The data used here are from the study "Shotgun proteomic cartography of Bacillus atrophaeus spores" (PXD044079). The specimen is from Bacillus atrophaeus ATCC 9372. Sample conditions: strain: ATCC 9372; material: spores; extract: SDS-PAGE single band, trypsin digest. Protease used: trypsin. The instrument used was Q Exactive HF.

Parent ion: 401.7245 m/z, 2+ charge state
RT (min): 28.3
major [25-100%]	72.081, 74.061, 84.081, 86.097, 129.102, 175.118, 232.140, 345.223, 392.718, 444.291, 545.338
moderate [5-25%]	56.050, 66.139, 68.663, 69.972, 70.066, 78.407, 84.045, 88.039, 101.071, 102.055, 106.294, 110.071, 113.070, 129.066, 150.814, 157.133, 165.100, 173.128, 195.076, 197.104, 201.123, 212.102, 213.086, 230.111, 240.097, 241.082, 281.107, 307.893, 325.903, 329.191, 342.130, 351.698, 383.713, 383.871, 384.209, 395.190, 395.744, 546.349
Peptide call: QETVIGR [0.99]
Calculated monoisotopic mass: 801.4345 Da | Matched intensity: 65% | Source protein: Glycosyltransferase (BATR1942_14760, A0ABM5M178) | Protein positions: 161-167 | Order taken from the database: Q1-E2
Peak labels:
- V immonium, 72.081
- T immonium, 74.061
- E-18 immonium, 84.045
- L/I immonium, 86.097
- a1, 101.071
- E immonium, 102.055
- internal TV-28, 173.128
- y1, 175.118
- internal TV, 201.123
- a2, 230.111
- y2, 232.140
- b2-18, 240.097
- b2-17, 241.082
- b3-17, 342.130
- y3, 345.223
- precursor-18(2+), 392.718
- y4, 444.291
- y5, 545.338